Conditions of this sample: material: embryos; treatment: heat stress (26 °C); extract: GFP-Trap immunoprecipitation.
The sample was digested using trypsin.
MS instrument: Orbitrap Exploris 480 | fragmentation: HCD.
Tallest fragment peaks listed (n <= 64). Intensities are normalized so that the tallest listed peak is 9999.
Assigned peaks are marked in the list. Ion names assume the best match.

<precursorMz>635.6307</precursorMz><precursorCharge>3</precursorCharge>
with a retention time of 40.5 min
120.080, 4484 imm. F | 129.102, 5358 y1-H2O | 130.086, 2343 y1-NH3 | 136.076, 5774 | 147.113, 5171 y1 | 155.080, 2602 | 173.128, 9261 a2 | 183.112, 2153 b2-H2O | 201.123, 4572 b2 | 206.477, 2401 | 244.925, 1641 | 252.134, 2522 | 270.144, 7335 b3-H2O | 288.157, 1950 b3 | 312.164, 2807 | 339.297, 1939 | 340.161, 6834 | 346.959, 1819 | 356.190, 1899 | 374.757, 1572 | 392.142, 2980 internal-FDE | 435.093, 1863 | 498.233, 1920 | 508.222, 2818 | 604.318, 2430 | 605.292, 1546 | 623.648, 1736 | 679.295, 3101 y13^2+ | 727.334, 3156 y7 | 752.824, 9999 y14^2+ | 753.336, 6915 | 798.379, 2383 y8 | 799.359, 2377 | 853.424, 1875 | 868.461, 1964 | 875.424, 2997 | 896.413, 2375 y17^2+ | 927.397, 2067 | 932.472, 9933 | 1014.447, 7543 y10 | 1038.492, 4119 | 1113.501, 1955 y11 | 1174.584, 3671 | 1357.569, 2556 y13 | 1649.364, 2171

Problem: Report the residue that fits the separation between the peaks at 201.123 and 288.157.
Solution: Peak-to-peak difference 87.034; matches serine (S), residue mass 87.032.

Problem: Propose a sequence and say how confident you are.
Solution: ISSIFDEVSEAHDDAAAK
Assignment confidence: secure
Alternative assignments: none

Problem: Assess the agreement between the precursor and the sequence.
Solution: -5.1 ppm, based on a calculated m/z of 635.6339.

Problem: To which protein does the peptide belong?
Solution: Incenp-like protein ICP-1 (icp-1, G5EE37), residues 26 to 43.

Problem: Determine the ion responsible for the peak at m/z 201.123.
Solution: m/z 201.123 is assigned as b2, that is, the first 2 residues (IS), charge 1+.

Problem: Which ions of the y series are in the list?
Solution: y1, y7, y8, y10, y11, y13, y14 and y17.